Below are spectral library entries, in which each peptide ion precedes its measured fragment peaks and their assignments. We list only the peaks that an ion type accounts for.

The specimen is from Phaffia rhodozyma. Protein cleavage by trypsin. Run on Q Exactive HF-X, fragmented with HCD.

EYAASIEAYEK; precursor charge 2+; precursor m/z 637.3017
129.1023 (rel. int. 445) (y1-H2O)
130.0864 (rel. int. 369) (y1-NH3)
136.0757 (rel. int. 528) (Imm-Y)
147.1127 (rel. int. 604) (y1)
265.1183 (rel. int. 999) (a2)
275.1024 (rel. int. 211) (b2-H2O)
276.1553 (rel. int. 187) (y2)
293.1129 (rel. int. 309) (b2)
346.1395 (rel. int. 627) (b3-H2O)
439.2181 (rel. int. 230) (y3)
510.2559 (rel. int. 333) (y4)
639.2979 (rel. int. 375) (y5)
752.3840 (rel. int. 263) (y6)
839.4146 (rel. int. 754) (y7)
910.4506 (rel. int. 435) (y8)
981.4905 (rel. int. 418) (y9)
Confidence: very high

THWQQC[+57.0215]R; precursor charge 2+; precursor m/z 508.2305
110.0715 (rel. int. 223) (Imm-H)
158.0925 (rel. int. 48) (y1-NH3)
175.1189 (rel. int. 200) (y1)
211.1188 (rel. int. 84) (a2)
221.1029 (rel. int. 61) (b2-H2O)
239.1137 (rel. int. 668) (b2)
425.1927 (rel. int. 96) (b3)
457.7059 (rel. int. 250) (y6++)
463.2082 (rel. int. 86) (y3)
591.2661 (rel. int. 299) (y4)
760.3188 (rel. int. 51) (y5-NH3)
777.3458 (rel. int. 999) (y5)
Confidence: very high